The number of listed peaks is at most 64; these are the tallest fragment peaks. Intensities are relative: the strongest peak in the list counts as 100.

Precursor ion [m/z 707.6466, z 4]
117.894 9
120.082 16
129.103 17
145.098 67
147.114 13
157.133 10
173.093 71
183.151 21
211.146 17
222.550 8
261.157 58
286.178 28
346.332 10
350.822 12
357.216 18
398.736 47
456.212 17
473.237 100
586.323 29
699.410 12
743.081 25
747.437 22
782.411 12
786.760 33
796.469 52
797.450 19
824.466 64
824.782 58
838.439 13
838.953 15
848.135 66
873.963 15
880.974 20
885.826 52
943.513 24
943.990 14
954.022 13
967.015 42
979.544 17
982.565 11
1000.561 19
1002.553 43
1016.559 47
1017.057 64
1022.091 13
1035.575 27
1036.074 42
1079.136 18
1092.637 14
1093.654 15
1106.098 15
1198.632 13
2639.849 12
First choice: TALALMGRFPFETRLPMVPLLPDNK
ID confidence: 99%
Mods: none; Elemental formula: C130H211N33O33S2; Calculated mass: 2826.5288 Da; Mass error: +10.0 ppm; Share of listed intensity explained: 69%; Cleavages seen: 13 of 24; From protein: 4-hydroxy-tetrahydrodipicolinate synthase (dapA, A0A4P6HPH8); Residues: 255-279; Observed mass: 2826.557 Da; Order not fixed by the main ion series: T1-A2, G7-E12, T13-M17, P22-D23
Explained peaks: 120.082 [imm(F)]; 129.103 [y1-H2O]; 145.098 [a2]; 147.114 [y1]; 173.093 [b2]; 183.151 [int. LP-CO]; 211.146 [int. LP]; 261.157 [y2]; 286.178 [b3]; 357.216 [b4]; 398.736 [y7^2]; 456.212 [y4-NH3]; 473.237 [y4]; 586.323 [y5]; 699.410 [y6]; 743.081 [y19^3]; 747.437 [y13^2]; 786.760 [y20^3]; 796.469 [y7]; 797.450 [b8-NH3]; 824.466 [y21^3]; 848.135 [y22^3]; 885.826 [y23^3]; 943.513 [b9-H2O]; 967.015 [b17^2]; 1016.559 [b18^2]; 1017.057 [b18^2 13C]

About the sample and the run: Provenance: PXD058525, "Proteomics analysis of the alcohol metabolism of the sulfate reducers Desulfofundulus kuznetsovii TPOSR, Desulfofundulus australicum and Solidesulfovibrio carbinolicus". Sample conditions: material: cells; genotype: wild type; treatment: electron donor: ethanol; dose: 20 mM; medium: sulfate basal medium with cobalt and vitamin B12; time: mid-exponential phase. The digest was prepared with trypsin. Run on Orbitrap Exploris 480, fragmented with HCD.